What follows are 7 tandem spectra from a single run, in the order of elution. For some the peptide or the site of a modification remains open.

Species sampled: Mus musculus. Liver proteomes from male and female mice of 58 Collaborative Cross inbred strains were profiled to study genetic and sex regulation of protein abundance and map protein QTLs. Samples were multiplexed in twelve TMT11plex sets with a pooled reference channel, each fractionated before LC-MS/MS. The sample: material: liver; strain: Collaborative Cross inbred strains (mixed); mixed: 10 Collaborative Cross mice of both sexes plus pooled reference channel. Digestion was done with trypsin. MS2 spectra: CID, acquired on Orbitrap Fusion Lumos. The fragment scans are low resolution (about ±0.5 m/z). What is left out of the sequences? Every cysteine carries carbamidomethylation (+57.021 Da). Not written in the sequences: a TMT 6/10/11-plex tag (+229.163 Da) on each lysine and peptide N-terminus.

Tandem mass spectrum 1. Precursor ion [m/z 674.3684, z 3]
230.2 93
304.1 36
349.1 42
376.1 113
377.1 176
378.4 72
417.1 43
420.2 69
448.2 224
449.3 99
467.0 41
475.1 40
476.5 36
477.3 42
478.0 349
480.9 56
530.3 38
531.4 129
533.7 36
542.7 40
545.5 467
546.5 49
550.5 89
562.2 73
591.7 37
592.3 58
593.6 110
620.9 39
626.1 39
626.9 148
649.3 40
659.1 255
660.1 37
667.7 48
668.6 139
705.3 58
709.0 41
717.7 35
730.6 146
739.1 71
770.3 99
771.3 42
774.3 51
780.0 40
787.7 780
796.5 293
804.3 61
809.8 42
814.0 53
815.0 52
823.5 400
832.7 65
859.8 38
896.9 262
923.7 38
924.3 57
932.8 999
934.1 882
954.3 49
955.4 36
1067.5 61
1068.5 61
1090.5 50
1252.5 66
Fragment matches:
  376.1 y1
  475.1 y2
  562.2 y3
  649.3 y4
  932.8 y6
  787.7 y12 2+
  377.1 b1
  448.2 b2
  770.3 b5
  545.5 b8 2+
  593.6 b9 2+
  823.5 b13 2+
  349.1 a1
  420.2 a2
  730.6 b11 2+ or y11-NH3 2+
  668.6 precursor-H2O 3+
  771.3 b5 iso1
Ranked matches:
1. FAPPQPAEPWSSVK and a sodium ion in place of a proton (+21.982 Da), position not fixed by the fragments | 90%

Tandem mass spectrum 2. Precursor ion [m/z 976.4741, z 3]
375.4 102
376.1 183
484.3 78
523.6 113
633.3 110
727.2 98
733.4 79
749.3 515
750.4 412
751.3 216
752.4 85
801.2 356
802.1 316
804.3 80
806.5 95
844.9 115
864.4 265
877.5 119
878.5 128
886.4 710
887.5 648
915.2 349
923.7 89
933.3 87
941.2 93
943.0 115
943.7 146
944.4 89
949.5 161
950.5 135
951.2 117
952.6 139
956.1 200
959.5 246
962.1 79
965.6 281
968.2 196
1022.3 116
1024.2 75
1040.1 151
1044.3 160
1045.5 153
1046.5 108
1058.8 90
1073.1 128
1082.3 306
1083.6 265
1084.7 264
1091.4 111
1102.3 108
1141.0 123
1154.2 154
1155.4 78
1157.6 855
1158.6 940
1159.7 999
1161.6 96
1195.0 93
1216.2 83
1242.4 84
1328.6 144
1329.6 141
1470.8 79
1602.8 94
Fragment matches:
  376.1 y1
  749.3 y4
  484.3 y5 2+
  1082.3 y6
  915.2 b7
  1044.3 b8
  1157.6 b9
  801.2 b13 2+
  923.7 b16 2+
  933.3 y14-H2O 2+
Ranked matches:
1. GLGLESEELPSQMSSADW(+31.99)PEM(+15.99)K | 40%

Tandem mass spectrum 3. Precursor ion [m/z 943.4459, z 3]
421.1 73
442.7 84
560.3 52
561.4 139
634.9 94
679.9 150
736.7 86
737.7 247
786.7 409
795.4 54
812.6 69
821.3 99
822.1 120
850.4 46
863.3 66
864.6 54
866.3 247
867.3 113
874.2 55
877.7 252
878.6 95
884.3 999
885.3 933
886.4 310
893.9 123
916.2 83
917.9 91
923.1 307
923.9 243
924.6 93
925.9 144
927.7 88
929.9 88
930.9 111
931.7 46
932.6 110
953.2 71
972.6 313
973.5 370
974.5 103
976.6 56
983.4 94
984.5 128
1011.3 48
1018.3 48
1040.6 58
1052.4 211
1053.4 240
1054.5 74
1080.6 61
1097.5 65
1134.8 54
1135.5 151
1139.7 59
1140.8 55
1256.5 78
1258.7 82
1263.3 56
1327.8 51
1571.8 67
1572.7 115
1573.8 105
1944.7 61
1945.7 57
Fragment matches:
  560.3 y5
  884.3 y8
  442.7 y8 2+
  983.4 y9
  1256.5 y11
  953.2 b6
  1052.4 b7
  1139.7 b8
  736.7 b11 2+
  1571.8 b12
  786.7 b12 2+
  866.3 b13 2+
  923.1 b14 2+
  972.6 b15 2+
  1134.8 b18 2+
Ranked matches:
1. YCVGDEVSM(+15.99)ADVCLVPQVANAER selected as M+1 | 60%
2. YCVGDEVSM(+15.99)ADVCLVPQVAN(+0.98)AER | 20%
3. YCVGDEVSM(+15.99)ADVCLVPQ(+0.98)VANAER | 10%
Protein match: Maleylacetoacetate isomerase (Gstz1, Q9WVL0); Protein's organism: Mus musculus

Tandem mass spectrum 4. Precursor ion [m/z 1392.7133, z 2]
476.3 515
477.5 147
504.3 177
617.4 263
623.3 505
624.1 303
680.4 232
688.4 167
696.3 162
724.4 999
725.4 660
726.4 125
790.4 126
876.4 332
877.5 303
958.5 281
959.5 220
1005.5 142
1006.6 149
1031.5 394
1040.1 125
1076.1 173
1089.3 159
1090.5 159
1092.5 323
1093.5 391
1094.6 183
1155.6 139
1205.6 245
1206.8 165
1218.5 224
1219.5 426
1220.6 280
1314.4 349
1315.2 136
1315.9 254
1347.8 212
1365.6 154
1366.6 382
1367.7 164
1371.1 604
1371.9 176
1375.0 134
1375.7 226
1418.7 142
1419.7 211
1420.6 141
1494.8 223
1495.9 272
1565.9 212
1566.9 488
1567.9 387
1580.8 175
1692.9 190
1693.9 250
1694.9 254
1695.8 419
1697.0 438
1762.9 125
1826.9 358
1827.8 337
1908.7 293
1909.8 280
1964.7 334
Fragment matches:
  504.3 y2
  617.4 y3
  688.4 y4
  876.4 y6
  1005.5 y7
  1092.5 y8
  1205.6 y9
  1365.6 y10
  1494.8 y11
  1565.9 y12
  476.3 b2
  623.3 b3
  724.4 b4
  958.5 b6
  1218.5 b8
  1418.7 b10
  696.3 a4
  959.5 b6 iso1
Ranked matches:
1. FVFTPHMEAECLSESTALQK selected as M+1 | 98%
Modified residues: only the fixed ones; Monoisotopic mass: 2782.4076 Da; Protein match: Fatty acid synthase (Fasn, P19096); Protein's organism: Mus musculus

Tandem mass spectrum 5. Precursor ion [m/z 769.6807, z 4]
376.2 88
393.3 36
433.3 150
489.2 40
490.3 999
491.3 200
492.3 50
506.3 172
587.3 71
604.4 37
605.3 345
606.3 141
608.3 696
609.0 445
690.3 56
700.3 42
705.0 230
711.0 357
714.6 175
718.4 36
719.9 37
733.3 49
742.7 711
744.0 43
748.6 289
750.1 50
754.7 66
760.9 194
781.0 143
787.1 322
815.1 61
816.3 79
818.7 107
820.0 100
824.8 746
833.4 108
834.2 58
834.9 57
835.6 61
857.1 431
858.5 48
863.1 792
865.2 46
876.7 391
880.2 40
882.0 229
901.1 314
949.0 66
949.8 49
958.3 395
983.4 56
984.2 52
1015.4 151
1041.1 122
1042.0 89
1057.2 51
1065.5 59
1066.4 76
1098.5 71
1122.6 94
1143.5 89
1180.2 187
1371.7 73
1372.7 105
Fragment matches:
  376.2 y1
  433.3 y2
  490.3 y3
  605.3 y4
  718.4 y5
  833.4 y6
  824.8 y13 2+
  393.3 b1
  506.3 b2
  690.3 b4
  858.5 b6
  608.3 b7 2+
  714.6 b9 2+
  820.0 b11 2+
  876.7 b12 2+
  958.3 b13 2+
  1015.4 b14 2+
  1065.5 b15 2+
  1122.6 b16 2+
  587.3 y4-H2O
  700.3 y5-H2O
  1143.5 y9-H2O
  949.0 b13-H2O 2+
  491.3 y3 iso1
  606.3 y4 iso1
  834.2 y6 iso1
Ranked matches:
1. YLPSPAKPDPNLYNTLDLN(+0.98)GGK | 95%
Modified residues: deamidation on N19; Monoisotopic mass: 3074.6897 Da; Precursor mass error: +1.3 ppm; Protein match: Band 3 anion transport protein (Slc4a1, P04919); Protein's organism: Mus musculus

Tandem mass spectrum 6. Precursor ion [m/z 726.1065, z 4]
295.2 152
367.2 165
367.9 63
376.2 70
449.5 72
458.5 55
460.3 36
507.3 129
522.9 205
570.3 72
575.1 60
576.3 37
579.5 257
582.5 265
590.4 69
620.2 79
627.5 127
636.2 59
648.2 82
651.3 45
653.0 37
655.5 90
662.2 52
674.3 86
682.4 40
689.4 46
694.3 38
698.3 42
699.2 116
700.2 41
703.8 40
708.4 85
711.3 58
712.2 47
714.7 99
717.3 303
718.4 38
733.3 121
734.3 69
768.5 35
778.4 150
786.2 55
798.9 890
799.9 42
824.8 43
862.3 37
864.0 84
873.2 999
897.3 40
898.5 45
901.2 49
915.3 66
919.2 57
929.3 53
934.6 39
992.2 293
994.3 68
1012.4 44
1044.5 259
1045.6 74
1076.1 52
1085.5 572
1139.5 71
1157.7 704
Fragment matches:
  376.2 y1
  507.3 y2
  733.3 y4
  367.2 y4 2+
  651.3 y9 2+
  717.3 y10 2+
  873.2 y13 2+
  929.3 y14 2+
  570.3 b4
  1044.5 b8
  522.9 b8 2+
  1157.7 b9
  579.5 b9 2+
  992.2 b17 2+
  1085.5 b18 2+
  864.0 y13-H2O 2+
  768.5 b6-H2O
  734.3 y4 iso1
  1045.6 b8 iso1
Ranked matches:
1. GLGLESEELPSQMSSADWPEMK + a sodium ion in place of a proton (+21.982 Da) (site open) | 90%
Protein match: Alpha-methylacyl-CoA racemase (Amacr, O09174); Protein's organism: Mus musculus

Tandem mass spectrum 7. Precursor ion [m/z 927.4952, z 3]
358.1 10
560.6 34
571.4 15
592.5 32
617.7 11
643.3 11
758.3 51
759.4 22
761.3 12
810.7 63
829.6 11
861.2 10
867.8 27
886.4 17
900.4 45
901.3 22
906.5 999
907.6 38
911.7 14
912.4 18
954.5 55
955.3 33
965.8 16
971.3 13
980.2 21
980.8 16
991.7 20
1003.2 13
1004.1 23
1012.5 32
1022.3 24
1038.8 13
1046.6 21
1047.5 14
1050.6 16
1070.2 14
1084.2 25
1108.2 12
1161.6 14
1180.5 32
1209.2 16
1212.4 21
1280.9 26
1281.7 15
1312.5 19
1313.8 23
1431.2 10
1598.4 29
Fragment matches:
  1212.4 y20 2+
  758.3 b4
  810.7 b12 2+
  1022.3 b16 2+
  906.5 b14-H2O 2+
  759.4 b4 iso1
Ranked matches:
1. QWVDQSSPVLLDNPVLGSM(+15.99)AK with a sodium ion in place of a proton (+21.982 Da); the site is not settled | 40%